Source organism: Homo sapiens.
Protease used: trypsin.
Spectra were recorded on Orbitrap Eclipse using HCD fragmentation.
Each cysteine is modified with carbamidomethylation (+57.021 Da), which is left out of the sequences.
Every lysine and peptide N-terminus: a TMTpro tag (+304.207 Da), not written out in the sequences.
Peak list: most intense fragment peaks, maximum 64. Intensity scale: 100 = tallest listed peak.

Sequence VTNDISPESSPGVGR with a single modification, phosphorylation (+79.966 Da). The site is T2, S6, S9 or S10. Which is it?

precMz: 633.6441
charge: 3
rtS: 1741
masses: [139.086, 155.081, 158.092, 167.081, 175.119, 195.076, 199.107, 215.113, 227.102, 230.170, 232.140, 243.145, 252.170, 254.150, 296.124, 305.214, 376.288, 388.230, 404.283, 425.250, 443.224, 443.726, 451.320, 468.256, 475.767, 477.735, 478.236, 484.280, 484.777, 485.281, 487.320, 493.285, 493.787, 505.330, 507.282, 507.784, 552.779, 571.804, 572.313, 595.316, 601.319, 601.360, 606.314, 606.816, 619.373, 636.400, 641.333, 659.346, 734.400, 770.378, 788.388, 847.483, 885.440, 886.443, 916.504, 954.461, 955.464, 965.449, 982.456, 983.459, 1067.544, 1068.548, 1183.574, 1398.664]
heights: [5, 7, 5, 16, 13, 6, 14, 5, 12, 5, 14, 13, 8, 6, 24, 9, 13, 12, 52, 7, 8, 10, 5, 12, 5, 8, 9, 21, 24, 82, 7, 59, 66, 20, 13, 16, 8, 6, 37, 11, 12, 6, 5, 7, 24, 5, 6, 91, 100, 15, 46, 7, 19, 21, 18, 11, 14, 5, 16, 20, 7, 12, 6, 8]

There is a fit between y7 at 659.346, y8 at 788.388 and y9 at 885.440 and S6, and none between y7 at 659.346, y8 at 788.388 and y9 at 885.440 and S9. The modification must be on S6, not on T2, to fit b2 at 505.330, b3 at 619.373 and b4 at 734.400. y6 at 572.313, y7 at 659.346 and y8 at 788.388 can be explained by S6 but not by S10. Assigned site S6: VTNDIS[Phospho]PESSPGVGR.

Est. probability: 0.99
Interpreted peaks: 155.081 = int(PG); 158.092 = y1-NH3; 175.119 = y1; 199.107 = int(PE-CO); 215.113 = y2-NH3; 227.102 = int(PE); 232.140 = y2; 243.145 = y5++; 254.150 = int(PGV); 305.214 = whole tag; 376.288 = a1; 388.230 = y4; 404.283 = b1; 443.224 = y9++; 468.256 = y5-NH3; 477.735 = y10-H3PO4++; 478.236 = y10-H3PO4++ iso1; 485.281 = y5; 487.320 = b2-H2O; 505.330 = b2; 572.313 = y6; 601.360 = b3-H2O; 619.373 = b3; 641.333 = y7-H2O; 659.346 = y7; 734.400 = b4; 770.378 = y8-H2O; 788.388 = y8; 847.483 = b5; 885.440 = y9; 886.443 = y9 iso1; 916.504 = b6-H3PO4; 954.461 = y10-H3PO4; 1067.544 = y11-H3PO4